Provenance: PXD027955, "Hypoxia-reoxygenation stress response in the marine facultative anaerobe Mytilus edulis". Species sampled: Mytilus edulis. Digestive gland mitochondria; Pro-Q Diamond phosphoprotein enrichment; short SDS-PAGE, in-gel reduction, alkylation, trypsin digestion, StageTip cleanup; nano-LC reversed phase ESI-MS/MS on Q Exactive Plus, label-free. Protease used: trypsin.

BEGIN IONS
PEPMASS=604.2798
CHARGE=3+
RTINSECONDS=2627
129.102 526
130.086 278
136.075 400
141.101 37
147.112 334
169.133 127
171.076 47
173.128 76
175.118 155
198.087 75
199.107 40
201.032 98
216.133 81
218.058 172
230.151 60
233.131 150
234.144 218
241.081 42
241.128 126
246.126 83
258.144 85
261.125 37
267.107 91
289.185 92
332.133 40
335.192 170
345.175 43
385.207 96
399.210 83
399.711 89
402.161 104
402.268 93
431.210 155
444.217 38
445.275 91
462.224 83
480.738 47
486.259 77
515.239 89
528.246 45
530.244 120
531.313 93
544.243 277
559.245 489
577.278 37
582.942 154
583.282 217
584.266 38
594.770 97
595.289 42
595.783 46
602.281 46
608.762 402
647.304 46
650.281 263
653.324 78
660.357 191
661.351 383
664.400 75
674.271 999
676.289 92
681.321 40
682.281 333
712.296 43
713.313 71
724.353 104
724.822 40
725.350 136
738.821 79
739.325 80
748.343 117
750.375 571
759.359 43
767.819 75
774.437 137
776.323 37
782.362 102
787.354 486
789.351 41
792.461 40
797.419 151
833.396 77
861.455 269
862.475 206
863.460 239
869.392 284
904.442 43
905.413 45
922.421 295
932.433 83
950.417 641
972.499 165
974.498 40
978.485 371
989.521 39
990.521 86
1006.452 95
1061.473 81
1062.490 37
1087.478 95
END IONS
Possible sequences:
1. TREGN(+0.98)DLYHEM(+15.99)ITSK (99%)
Modified residues: deamidation on N5 and oxidation on M11
Theoretical neutral mass: 1809.8203 Da
Precursor mass error: -1.5 ppm
Matched intensity: 48%
Backbone bonds with an ion: 11 of 14
Interpreted peaks:
  674.271 b6
  950.417 b8
  129.102 y1-H2O
  559.245 b5
  787.354 b7
  608.762 b10++
  136.075 imm(Y)
  147.112 y1
  682.281 b11++
  922.421 a8
  130.086 y1-NH3
  544.243 b9++
  234.144 y2
  660.357 y6-CH4SO
  335.192 y3
  431.210 y7++
  797.419 y7-CH4SO
  241.128 b2-NH3
  724.353 y6
  1087.478 b9
  531.313 y5-CH4SO
  399.210 y7-CH4SO++
  216.133 y2-H2O
  739.325 b12++ 13C
  738.821 b12++
  759.359 a7
  789.351 b13++
  444.217 b4